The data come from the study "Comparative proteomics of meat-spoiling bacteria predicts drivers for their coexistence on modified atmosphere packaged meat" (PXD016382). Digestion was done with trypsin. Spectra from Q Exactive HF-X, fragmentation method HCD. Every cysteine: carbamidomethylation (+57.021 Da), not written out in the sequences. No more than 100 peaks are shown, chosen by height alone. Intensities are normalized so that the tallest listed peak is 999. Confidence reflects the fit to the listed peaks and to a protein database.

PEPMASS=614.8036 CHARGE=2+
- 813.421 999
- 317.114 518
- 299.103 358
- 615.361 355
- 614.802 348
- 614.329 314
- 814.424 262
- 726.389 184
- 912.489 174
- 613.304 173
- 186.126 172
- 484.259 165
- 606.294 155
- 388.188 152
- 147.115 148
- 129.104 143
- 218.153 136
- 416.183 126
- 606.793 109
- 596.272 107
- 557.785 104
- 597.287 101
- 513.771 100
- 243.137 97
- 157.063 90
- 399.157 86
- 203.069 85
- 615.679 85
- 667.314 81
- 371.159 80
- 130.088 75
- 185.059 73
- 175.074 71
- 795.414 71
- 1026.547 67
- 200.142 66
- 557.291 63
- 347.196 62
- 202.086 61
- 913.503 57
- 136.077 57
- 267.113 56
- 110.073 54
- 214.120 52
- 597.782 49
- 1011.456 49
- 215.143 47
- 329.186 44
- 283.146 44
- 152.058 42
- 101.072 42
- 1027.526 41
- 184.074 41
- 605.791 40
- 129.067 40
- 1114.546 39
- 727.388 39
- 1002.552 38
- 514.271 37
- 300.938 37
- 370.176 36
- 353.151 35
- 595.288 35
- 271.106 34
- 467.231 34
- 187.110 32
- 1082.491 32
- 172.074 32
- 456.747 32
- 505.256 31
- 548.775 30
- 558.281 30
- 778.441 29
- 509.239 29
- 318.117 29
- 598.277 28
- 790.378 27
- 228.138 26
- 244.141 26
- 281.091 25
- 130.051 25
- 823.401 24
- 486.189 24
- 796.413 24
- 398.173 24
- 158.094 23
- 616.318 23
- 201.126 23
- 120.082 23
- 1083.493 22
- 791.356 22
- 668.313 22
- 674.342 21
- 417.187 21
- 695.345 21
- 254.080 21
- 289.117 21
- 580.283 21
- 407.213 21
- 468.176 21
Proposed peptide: NSN(deam)VSLEHEAK, 0.55; else N(deam)SNVSLEHEAK, 0.40
Too few site-determining ions to place the modification firmly.
Precursor neutral mass: 1227.593 Da
Explained peaks for the first candidate: 110.07 immonium H; 129.10 y1-H2O; 130.09 y1-NH3; 147.12 y1; 175.07 internal SN(deam)-CO; 184.07 b2-H2O; 185.06 b2-NH3; 187.11 internal VS; 200.14 y2-H2O; 201.13 y2-NH3; 202.09 b2; 203.07 internal SN(deam); 215.14 internal LE-CO; 218.15 y2; 243.14 internal LE; 244.14 internal LE+i; 267.11 internal EH; 289.12 a3; 299.10 b3-H2O; 317.11 b3; 318.12 b3+i; 329.19 y3-H2O; 347.20 y3; 388.19 a4; 398.17 b4-H2O; 399.16 b4-NH3; 407.21 y7²⁺; 416.18 b4; 417.19 b4+i; 456.75 y8²⁺; 467.23 y4-NH3; 484.26 y4; 486.19 b5-NH3; 505.26 y9-H2O²⁺; 509.24 internal LEHE; 548.78 y10-H2O²⁺; 557.79 y10²⁺; 595.29 y5-H2O; 596.27 y5-NH3; 605.79 prec-H2O²⁺; 606.29 prec-NH3²⁺; 606.79 prec-NH3²⁺+i; 614.80 prec²⁺; 726.39 y6; 727.39 y6+i; 795.41 y7-H2O; 796.41 y7-H2O+i; 813.42 y7; 814.42 y7+i; 912.49 y8; 1011.46 b9; 1027.53 y9; 1082.49 b10; 1083.49 b10+i; 1114.55 y10